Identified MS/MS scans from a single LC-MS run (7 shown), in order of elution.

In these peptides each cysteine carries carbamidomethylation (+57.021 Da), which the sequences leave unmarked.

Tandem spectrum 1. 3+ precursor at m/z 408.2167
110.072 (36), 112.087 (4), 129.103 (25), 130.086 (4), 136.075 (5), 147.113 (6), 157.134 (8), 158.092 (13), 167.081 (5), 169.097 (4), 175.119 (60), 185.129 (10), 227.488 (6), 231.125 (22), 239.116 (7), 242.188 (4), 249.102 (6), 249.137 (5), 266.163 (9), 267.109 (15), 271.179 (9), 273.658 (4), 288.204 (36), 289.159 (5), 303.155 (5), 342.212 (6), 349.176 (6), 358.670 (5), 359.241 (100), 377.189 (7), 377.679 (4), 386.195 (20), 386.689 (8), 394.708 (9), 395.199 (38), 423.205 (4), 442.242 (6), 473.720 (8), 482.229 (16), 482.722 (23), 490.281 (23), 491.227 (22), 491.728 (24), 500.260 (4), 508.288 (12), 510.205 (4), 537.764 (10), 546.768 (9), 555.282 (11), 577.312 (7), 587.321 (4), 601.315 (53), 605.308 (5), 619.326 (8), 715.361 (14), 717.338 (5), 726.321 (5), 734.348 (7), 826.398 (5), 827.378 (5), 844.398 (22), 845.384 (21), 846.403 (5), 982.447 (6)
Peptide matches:
1. LKHENE(-18.01)MALR (confidence 85%)
Formula: C52H87N17O15S
Theoretical neutral mass: 1221.6288 Da
Precursor mass error: -0.5 ppm
Bonds covered: 9 of 9
Species: Bos taurus
Fragment matches: 175.119 = y1, 288.204 = y2, 359.241 = y3, 490.281 = y4, 601.315 = y5, 715.361 = y6, 844.398 = y7, 555.282 = y9 2+, 242.188 = b2, 508.288 = b4, 158.092 = y1-NH3, 271.179 = y2-NH3, 342.212 = y3-NH3, 349.176 = y6-H2O 2+, 826.398 = y7-H2O, 827.378 = y7-NH3, 482.229 = y8-H2O 2+, 482.722 = y8-NH3 2+, 546.768 = y9-NH3 2+, 605.308 = b5-NH3, 303.155 = b5-NH3 2+, 358.670 = b6-NH3 2+, 846.403 = b7-H2O, 157.134 = int(AL-CO), 185.129 = int(AL), 239.116 = int(HE-CO), 266.163 = int(KH), 267.109 = int(HE), 110.072 = imm H, 112.087 = imm R-NH3

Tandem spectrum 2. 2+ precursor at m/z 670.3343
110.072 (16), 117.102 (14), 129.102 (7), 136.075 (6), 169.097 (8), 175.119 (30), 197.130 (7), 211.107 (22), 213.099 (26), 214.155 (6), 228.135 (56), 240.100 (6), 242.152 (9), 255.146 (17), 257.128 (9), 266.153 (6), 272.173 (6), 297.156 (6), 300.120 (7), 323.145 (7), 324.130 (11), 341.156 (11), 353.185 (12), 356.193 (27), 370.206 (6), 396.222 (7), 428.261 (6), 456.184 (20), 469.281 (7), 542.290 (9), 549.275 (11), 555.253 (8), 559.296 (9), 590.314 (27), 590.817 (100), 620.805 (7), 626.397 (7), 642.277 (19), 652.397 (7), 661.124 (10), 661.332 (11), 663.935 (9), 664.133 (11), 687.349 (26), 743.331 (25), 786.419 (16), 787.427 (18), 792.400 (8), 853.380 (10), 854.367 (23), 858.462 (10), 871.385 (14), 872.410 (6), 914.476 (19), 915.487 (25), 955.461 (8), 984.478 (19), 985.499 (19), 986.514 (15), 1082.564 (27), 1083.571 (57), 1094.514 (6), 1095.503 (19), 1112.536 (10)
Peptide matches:
1. VQQLQTSVDQHG (confidence 99%)
Formula: C55H90N18O21
Theoretical neutral mass: 1338.6528 Da
Precursor mass error: +0.9 ppm
Bonds covered: 10 of 11
Species: Bos taurus
Specificity: one end was not made by the enzyme
Fragment matches: 213.099 = y2, 341.156 = y3, 456.184 = y4, 555.253 = y5, 642.277 = y6, 743.331 = y7, 871.385 = y8, 984.478 = y9, 1112.536 = y10, 620.805 = y11 2+, 228.135 = b2, 356.193 = b3, 469.281 = b4, 323.145 = y3-H2O, 324.130 = y3-NH3, 853.380 = y8-H2O, 854.367 = y8-NH3, 1094.514 = y10-H2O, 1095.503 = y10-NH3, 211.107 = b2-NH3, 661.332 = prec-H2O 2+, 370.206 = int(QQL), 110.072 = imm H

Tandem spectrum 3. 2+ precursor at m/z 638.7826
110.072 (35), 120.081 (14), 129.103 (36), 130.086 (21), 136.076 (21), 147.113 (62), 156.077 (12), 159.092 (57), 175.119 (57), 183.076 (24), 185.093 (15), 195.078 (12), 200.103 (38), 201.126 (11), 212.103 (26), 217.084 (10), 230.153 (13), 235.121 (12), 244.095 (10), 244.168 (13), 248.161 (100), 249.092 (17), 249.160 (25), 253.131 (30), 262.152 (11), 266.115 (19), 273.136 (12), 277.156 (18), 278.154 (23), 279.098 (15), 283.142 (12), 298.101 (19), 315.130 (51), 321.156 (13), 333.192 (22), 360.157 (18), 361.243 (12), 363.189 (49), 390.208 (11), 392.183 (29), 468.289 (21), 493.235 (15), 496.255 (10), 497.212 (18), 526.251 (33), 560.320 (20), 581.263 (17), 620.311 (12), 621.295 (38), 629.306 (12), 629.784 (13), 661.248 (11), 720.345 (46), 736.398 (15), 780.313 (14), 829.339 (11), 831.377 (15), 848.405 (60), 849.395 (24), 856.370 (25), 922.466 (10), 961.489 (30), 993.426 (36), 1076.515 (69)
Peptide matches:
1. NPAHCAEYWK isolated at M+1 (confidence 99%)
Formula: C57H78N16O16S
Theoretical neutral mass: 1274.5502 Da
Bonds covered: 7 of 9
Fragment matches: 147.113 = y1, 333.192 = y2, 496.255 = y3, 856.370 = y6, 993.426 = y7, 497.212 = y7 2+, 581.263 = y9 2+, 212.103 = b2, 283.142 = b3, 780.313 = b7, 129.103 = y1-H2O, 130.086 = y1-NH3, 195.078 = b2-NH3, 266.115 = b3-NH3, 110.072 = imm H, 136.076 = imm Y, 159.092 = imm W

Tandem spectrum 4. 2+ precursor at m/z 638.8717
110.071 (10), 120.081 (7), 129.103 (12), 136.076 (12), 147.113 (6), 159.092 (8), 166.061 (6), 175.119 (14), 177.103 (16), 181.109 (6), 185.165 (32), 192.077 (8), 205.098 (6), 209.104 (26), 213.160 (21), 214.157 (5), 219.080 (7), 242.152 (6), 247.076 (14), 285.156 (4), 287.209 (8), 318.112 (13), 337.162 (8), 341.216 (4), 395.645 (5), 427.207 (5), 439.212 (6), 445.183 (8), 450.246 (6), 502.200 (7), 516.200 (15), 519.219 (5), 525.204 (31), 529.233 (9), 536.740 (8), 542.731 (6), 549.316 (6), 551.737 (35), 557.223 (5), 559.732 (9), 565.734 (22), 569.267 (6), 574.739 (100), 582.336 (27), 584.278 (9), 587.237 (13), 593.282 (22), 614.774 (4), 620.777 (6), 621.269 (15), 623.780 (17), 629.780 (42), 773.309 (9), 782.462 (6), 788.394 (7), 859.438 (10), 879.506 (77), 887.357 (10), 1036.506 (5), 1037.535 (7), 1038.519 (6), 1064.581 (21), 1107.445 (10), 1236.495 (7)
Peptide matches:
1. IVGQPSIPGGPVR (confidence 90%)
Formula: C57H97N17O16
Theoretical neutral mass: 1275.7299 Da
Precursor mass error: -0.8 ppm
Bonds covered: 4 of 12
Species: Bos taurus
Specificity: one end was not made by the enzyme
Fragment matches: 175.119 = y1, 782.462 = y8, 879.506 = y9, 1064.581 = y11, 213.160 = b2, 185.165 = a2, 285.156 = int(VGQ)

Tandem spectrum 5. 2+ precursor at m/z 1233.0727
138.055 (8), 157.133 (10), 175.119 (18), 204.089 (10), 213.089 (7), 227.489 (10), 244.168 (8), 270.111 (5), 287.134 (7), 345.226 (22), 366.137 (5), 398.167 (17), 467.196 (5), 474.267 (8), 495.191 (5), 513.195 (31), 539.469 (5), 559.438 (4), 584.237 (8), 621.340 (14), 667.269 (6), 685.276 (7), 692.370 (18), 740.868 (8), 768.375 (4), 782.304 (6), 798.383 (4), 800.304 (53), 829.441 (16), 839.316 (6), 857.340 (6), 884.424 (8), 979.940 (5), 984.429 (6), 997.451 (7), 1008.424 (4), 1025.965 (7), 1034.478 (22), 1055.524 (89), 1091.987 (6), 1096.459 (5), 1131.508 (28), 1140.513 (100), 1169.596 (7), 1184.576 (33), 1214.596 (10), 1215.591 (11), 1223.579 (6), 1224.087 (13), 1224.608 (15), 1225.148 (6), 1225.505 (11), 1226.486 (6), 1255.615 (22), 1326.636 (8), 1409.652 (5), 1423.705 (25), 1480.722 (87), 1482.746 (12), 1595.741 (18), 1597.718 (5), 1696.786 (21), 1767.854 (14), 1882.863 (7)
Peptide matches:
1. ALPN(+0.98)GQDATDGPAAEPEHAFEGLR isolated at M+1 (confidence 90%)
Formula: C105H158N30O39
Theoretical neutral mass: 2463.1302 Da
Bonds covered: 19 of 23
Species: Bos taurus
Fragment matches: 175.119 = y1, 345.226 = y3, 474.267 = y4, 621.340 = y5, 692.370 = y6, 829.441 = y7, 1055.524 = y9, 1184.576 = y10, 1255.615 = y11, 1326.636 = y12, 1423.705 = y13, 1480.722 = y14, 740.868 = y14 2+, 1595.741 = y15, 798.383 = y15 2+, 1696.786 = y16, 1767.854 = y17, 884.424 = y17 2+, 1882.863 = y18, 1034.478 = y20 2+, 1091.987 = y21 2+, 1140.513 = y22 2+, 984.429 = b10, 997.451 = y19-NH3 2+, 1025.965 = y20-NH3 2+, 1131.508 = y22-H2O 2+, 157.133 = a2, 1223.579 = prec-H2O 2+, 213.089 = int(PN(+0.98)), 270.111 = int(PN(+0.98)G), 398.167 = int(PN(+0.98)GQ), 513.195 = int(PN(+0.98)GQD), 584.237 = int(PN(+0.98)GQDA), 1224.087 = prec-H2O 2+ isotope

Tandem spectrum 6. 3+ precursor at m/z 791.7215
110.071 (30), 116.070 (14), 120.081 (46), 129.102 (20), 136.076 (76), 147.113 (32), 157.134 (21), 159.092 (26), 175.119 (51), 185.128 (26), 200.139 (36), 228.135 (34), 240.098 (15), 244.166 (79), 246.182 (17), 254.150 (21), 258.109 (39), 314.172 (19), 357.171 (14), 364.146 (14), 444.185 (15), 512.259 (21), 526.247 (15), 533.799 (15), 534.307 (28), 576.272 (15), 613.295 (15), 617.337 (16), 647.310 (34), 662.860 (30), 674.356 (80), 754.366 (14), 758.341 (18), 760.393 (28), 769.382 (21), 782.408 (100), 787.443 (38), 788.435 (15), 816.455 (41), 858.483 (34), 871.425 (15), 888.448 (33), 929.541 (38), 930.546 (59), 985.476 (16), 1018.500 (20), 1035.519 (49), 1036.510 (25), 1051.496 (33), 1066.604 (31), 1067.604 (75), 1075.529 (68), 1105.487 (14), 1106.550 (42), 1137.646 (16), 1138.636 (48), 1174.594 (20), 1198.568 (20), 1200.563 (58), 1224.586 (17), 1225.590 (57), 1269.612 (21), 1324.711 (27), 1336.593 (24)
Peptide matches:
1. FLHNPAADQGFVGCALGSNIQR isolated at M+1 (confidence 90%)
Formula: C103H158N32O31S
Theoretical neutral mass: 2371.1491 Da
Bonds covered: 10 of 21
Species: Bos taurus
Fragment matches: 175.119 = y1, 617.337 = y5, 674.356 = y6, 787.443 = y7, 858.483 = y8, 1018.500 = y9, 1075.529 = y10, 1174.594 = y11, 512.259 = b4, 1051.496 = b10, 526.247 = b10 2+, 1198.568 = b11, 258.109 = int(AAD), 110.071 = imm H, 120.081 = imm F

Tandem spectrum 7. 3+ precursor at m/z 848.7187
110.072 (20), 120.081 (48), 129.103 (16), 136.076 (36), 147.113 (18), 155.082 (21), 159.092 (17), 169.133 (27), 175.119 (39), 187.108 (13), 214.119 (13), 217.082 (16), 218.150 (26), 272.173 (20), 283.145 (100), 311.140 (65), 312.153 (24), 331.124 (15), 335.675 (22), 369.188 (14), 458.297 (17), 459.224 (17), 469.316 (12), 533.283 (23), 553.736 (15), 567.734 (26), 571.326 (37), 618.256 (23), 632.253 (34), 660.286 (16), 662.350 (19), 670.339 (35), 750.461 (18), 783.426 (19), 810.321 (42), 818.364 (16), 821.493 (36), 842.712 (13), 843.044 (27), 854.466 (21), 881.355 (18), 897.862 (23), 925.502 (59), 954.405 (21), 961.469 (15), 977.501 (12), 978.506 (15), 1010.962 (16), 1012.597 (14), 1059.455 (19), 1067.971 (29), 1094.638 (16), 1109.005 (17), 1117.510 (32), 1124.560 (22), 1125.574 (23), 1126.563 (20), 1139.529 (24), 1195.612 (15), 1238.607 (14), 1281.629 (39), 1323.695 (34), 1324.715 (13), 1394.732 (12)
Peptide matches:
1. FYVNLLCGEEPGSDAALHFNPR, carrying a potassium ion in place of a proton (+37.956 Da) at an undetermined site (confidence 90%)
Species: Bos taurus
Fragment matches: 175.119 = y1, 272.173 = y2, 533.283 = y4, 670.339 = y5, 335.675 = y5 2+, 783.426 = y6, 854.466 = y7, 925.502 = y8, 1281.629 = y12, 897.862 = y16 2+, 954.405 = y17 2+, 1010.962 = y18 2+, 1067.971 = y19 2+, 1117.510 = y20 2+, 311.140 = b2, 369.188 = y3-NH3, 1059.455 = y19-NH3 2+, 1109.005 = y20-NH3 2+, 283.145 = a2, 842.712 = prec-H2O 3+, 843.044 = prec-NH3 3+, 155.082 = int(PG), 214.119 = int(VN), 331.124 = int(GSDA), 110.072 = imm H, 120.081 = imm F, 136.076 = imm Y

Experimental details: The sample originates from Bos taurus. The protease used was trypsin. Precursors were fragmented using HCD; instrument: Q Exactive HF.